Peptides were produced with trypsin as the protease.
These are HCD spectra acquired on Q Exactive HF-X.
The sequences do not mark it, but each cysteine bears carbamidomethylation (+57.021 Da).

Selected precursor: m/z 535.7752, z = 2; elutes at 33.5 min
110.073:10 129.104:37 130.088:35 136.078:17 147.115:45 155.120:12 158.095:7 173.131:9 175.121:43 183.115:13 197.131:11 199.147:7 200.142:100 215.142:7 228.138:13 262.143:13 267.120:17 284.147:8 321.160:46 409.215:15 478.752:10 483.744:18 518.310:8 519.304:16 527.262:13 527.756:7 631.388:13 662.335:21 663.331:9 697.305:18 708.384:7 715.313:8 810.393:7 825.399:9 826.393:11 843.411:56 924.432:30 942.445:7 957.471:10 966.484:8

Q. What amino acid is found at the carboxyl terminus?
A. Residue: lysine (K).

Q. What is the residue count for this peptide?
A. Number of residues: 8.

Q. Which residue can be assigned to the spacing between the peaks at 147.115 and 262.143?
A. The two peaks differ by 115.028; this matches aspartate (D), residue mass 115.027.

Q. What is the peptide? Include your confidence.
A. NIYRDFDK, near certain

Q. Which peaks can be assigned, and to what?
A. 147.115 -> y1, 262.143 -> y2, 409.215 -> y3, 843.411 -> y6, 478.752 -> y7^2, 228.138 -> b2, 662.335 -> b5, 924.432 -> b7, 129.104 -> y1-H2O, 130.088 -> y1-NH3, 825.399 -> y6-H2O, 200.142 -> a2, 527.262 -> p-NH3^2, 136.078 -> immonium Y

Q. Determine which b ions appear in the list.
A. b2, b5 and b7.

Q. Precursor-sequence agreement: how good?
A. Error in ppm: +15.5 (calculated m/z 535.7669).

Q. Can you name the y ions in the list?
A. y1, y2, y3, y6 and y7.

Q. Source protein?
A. Histidine--tRNA ligase (hisS, A0AAW8RCM8, Carnobacterium divergens), residues 414 to 421.